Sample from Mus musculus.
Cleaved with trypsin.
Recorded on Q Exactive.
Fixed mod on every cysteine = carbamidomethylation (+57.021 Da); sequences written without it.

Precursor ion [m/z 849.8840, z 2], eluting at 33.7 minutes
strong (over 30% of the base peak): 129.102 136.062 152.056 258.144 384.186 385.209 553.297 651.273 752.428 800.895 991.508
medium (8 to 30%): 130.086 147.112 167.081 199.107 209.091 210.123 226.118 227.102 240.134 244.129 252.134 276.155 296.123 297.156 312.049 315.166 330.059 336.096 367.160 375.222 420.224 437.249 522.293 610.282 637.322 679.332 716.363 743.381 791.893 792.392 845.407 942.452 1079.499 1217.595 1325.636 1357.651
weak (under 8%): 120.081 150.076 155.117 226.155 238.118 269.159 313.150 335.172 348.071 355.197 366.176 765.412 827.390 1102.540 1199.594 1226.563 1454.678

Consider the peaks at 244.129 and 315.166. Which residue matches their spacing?
The spacing of 71.037 matches alanine (A), whose residue mass is 71.037.

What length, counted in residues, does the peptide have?
The peptide is 14 residues long.

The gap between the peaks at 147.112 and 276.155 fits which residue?
It works out to 129.043, which fits glutamate (E) (residue mass 129.043).

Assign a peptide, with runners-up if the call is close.
  DKAS[Phospho]PEPEKDFVEK, probability 99%

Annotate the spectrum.
immonium F 120.081, y1-H2O 129.102, y1-NH3 130.086, y1 147.112, b2-H2O 226.118, b2-NH3 227.102, b2 244.129, y2-H2O 258.144, y2 276.155, b3-H2O 297.156, b3 315.166, internal AS[Phospho]P 336.096, internal PEK 355.197, y3 375.222, b4-H3PO4 384.186, y4 522.293, b6-H3PO4 610.282, y5 637.322, y12-H3PO4(2+) 679.332, internal PEKDFV 716.363, y13-H3PO4(2+) 743.381, y6 765.412, parent-H3PO4(2+) 800.895, y8 991.508, b10-H3PO4 1079.499, y9-H2O 1102.540, y10-H2O 1199.594, y10 1217.595, b11-H3PO4 1226.563, b12-H3PO4 1325.636, y12-H3PO4 1357.651, b13-H3PO4 1454.678

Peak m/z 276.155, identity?
The peak at m/z 276.155 is the ion y2, which here means the last 2 residues (EK), charge 1+.

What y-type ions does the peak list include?
y1, y2, y3, y4, y5, y6, y8 and y10.

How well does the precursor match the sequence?
By calculation the m/z is 849.8848, which means an error of -0.9 ppm.

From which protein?
Protein kinase C binding protein 1 (Zmynd8, Q80Y82), residues 691 to 704.